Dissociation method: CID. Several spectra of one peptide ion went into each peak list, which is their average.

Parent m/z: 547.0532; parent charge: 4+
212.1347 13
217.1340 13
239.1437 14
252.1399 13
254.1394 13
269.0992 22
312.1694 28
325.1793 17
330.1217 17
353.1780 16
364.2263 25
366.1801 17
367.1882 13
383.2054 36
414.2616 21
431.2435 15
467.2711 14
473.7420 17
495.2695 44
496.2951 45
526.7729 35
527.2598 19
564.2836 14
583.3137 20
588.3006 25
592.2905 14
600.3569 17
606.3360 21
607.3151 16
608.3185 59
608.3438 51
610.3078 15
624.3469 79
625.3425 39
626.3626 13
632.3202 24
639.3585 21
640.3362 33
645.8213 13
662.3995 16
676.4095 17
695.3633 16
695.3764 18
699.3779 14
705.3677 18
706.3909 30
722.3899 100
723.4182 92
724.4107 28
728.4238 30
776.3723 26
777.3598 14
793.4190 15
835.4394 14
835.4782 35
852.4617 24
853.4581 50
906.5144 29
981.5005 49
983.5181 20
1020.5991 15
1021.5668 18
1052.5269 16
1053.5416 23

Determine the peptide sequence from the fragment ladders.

A precursor at m/z 547.0532 with charge 4+ means a neutral mass of 2184.184 Da.

y ladder (C-terminus first), start = water + proton (19.018):
y2 312.1694: +293.1516 = a gap, perhaps H + R
y3 383.2054: +71.0360 = A
y4 496.2951: +113.0897 = L/I
y5 624.3469: +128.0518 = Q
y6 723.4182: +99.0713 = V
y7 852.4617: +129.0435 = E
y8 981.5005: +129.0388 = E
y9 1052.5269: +71.0264 = A
Step from the last y ion to MH+: 1132.66 = an unread stretch

b ladder (N-terminus first), start = proton (1.007):
b? 364.2263: +363.2190 = an unread stretch
b? 495.2695: +131.0432 = M
b? 608.3438: +113.0743 = L/I
b? 722.3899: +114.0461 = N
b? 835.4782: +113.0883 = L/I
b? 906.5144: +71.0362 = A

From b 906.5144, y 1052.5269 and the neutral mass: 227.16 = a gap, perhaps A + R, or K + V

The steps fix [363.2190]MLNLA[227.16]AEEVQLA[293.1516], where a mass stands for residues that they leave open. L is written for L/I.

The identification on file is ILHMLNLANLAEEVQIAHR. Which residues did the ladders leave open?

Gap 363.2190 -> ILH (363.227)
Gap 227.16 -> NL (227.127)
Gap 293.1516 -> HR (293.160)
Total: 2184.184 Da calculated, 2184.184 Da from the precursor.

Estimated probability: 99%
Fragment matches: 722.3899 b6 | 723.4182 y6 | 624.3469 y5 | 608.3438 b5 | 981.5005 y8 | 496.2951 y4 | 495.2695 b4 | 625.3425 y5 13C | 383.2054 y3 | 526.7729 y9^2 | 835.4782 b7 | 640.3362 y11^2 | 706.3909 y6-NH3 | 906.5144 b8 | 724.4107 y6 13C | 312.1694 y2 | 364.2263 b3 | 852.4617 y7 | 269.0992 internal-HM | 583.3137 y10^2 | 705.3677 b6-NH3 | 330.1217 internal-AEE | 366.1801 y3-NH3 | 607.3151 y5-NH3 | 1052.5269 y9 | 835.4394 y7-NH3 | 467.2711 a4